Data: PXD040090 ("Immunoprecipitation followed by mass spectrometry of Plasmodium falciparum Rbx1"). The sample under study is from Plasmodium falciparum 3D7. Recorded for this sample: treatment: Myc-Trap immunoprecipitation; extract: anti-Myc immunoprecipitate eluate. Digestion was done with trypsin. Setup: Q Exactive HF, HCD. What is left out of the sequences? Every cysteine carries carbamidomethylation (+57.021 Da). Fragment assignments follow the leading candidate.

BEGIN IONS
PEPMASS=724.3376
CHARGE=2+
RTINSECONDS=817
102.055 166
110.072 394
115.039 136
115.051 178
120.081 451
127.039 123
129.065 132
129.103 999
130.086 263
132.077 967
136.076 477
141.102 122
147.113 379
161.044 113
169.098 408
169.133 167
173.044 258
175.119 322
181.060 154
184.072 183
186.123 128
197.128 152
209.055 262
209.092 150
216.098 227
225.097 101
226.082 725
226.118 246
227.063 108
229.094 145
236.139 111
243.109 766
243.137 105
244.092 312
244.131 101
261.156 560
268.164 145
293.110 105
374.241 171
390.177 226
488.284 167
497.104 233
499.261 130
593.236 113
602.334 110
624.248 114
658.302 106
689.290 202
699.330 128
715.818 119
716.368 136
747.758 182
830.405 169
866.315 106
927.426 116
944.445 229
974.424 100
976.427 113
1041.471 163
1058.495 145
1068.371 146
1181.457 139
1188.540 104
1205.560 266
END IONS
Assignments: 147.113 [y1 +K]; 261.156 [y2 +N]; 374.241 [y3 +L]; 488.284 [y4 +N]; 602.334 [y5 +N]; 716.368 [y6 +N]; 830.405 [y7 +N]; 944.445 [y8 +N]; 1058.495 [y9 +N]; 1205.560 [y10 +F]; 243.109 [b2 +NQ]; 390.177 [b3 +F]; 129.103 [y1-H2O]; 130.086 [y1-NH3]; 244.131 [y2-NH3]; 927.426 [y8-NH3]; 1041.471 [y9-NH3]; 1188.540 [y10-NH3]; 225.097 [b2-H2O]; 226.082 [b2-NH3]; 715.818 [p-NH3(2+)]; 120.081 [immonium F]
Best hit: NQFNNNNNNLNK [99%]
Modifications: none
Molecular formula: C58H90N22O22
Theoretical neutral mass: 1446.6600 Da
Explained intensity: 44%
Bonds covered: 10 of 11
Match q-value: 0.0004
Protein: CCR4-NOT transcription complex subunit 1, putative (PF3D7_1103800, Q8IIW4)
Taxon: Plasmodium falciparum
Measured neutral mass: 1446.661 Da
Residues whose order the peaks leave open: N1-Q2